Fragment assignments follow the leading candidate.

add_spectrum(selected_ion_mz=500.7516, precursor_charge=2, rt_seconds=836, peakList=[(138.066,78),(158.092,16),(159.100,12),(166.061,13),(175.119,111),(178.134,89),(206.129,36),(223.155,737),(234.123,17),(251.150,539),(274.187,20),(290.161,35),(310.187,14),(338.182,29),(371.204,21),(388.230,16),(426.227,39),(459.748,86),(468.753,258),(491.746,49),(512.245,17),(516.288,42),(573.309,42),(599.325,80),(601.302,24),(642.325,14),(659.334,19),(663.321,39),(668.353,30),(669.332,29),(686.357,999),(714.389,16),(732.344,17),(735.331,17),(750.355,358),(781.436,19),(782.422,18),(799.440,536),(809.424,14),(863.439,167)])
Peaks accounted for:
ion	m/z
y1	175.12
y2	274.19
y3	388.23
y4	516.29
y5	663.32
y6	750.36
y7	863.44
b2	251.15
b3	338.18
y1-NH3	158.09
y3-NH3	371.20
y5-CH4SO	599.33
y6-CH4SO	686.36
y6-H2O	732.34
y7-CH4SO	799.44
a2	223.16
a3	310.19
prec-CH4SO++	468.75
prec-H2O++	491.75
Call: HLSM[Oxidation]QNVR - high, 99%
Modifications: oxidation on M4
Monoisotopic mass: 999.4920 Da
Precursor mass error: -3.3 ppm
Cleavages seen: 7 of 7
Measured neutral mass: 999.489 Da
Order taken from the database: none

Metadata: The sample originates from Marchantia polymorpha. Cleavage enzyme: trypsin. Spectra from Orbitrap Exploris 480, fragmentation method HCD.